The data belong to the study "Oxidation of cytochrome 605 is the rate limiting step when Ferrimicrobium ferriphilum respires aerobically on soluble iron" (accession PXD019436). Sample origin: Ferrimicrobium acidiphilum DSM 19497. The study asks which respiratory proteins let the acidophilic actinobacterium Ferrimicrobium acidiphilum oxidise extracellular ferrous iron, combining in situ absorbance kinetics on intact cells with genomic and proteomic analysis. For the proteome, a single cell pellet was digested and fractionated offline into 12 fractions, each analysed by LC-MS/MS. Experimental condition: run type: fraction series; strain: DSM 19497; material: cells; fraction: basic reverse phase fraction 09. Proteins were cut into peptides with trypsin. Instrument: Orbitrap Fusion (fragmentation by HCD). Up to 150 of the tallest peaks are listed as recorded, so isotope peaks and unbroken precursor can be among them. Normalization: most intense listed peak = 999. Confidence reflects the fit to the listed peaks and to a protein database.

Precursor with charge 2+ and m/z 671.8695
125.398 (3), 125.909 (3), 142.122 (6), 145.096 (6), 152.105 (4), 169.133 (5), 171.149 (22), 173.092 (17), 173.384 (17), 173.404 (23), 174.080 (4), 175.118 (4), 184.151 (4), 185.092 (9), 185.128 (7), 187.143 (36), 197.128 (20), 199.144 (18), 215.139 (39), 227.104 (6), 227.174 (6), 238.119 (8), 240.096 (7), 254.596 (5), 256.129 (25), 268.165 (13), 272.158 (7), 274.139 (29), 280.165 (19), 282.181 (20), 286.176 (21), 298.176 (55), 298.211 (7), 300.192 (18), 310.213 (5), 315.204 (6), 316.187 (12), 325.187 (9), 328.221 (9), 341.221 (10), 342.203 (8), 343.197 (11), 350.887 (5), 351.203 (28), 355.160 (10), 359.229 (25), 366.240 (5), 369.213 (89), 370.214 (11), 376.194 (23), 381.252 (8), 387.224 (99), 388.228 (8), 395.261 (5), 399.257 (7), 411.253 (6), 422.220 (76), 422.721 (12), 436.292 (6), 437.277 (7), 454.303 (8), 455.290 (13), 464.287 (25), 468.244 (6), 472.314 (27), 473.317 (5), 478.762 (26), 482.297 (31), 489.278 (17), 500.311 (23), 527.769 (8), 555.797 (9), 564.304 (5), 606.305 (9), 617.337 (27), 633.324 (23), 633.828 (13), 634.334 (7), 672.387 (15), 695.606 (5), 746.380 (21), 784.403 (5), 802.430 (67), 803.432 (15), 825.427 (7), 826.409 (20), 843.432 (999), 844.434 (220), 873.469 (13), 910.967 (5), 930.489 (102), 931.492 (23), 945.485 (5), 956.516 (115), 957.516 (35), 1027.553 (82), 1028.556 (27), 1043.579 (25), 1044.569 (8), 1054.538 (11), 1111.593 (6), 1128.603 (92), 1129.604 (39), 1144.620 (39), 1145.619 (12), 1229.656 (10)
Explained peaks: {"145.10": "int(TA-28)", "173.09": "int(TA)", "175.12": "y1", "185.13": "int(AL)", "187.14": "a2", "197.13": "b2-18", "215.14": "b2", "227.10": "int(PE)", "256.13": "int(TTA-18)", "268.17": "int(TAL-18)", "274.14": "int(TTA)", "282.18": "int(ALP)", "286.18": "int(TAL)", "298.18": "b3-18", "316.19": "b3", "355.16": "int(PEQ)", "359.23": "a4", "369.21": "b4-18", "370.21": "b4-18 iso1", "376.19": "y4", "387.22": "b4", "388.23": "b4 iso1", "422.22": "y8^2", "422.72": "y8^2 iso1", "468.24": "int(LPEQ)", "472.31": "a5", "473.32": "a5 iso1", "478.76": "y9^2", "482.30": "b5-18", "489.28": "y5", "500.31": "b5", "555.80": "y11-18^2", "617.34": "y6", "746.38": "y7", "825.43": "y8-18", "826.41": "y8-17", "843.43": "y8", "844.43": "y8 iso1", "956.52": "y9", "957.52": "y9 iso1", "1027.55": "y10", "1028.56": "y10 iso1", "1128.60": "y11", "1129.60": "y11 iso1", "1229.66": "y12"}
Shortlist:
* LTTALPEQIGGSR (secure, 99%)
Mods: none; Intensity explained: 76%; Backbone bonds with an ion: 10 of 12; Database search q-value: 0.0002; Order not fixed by the main ion series: G10-S12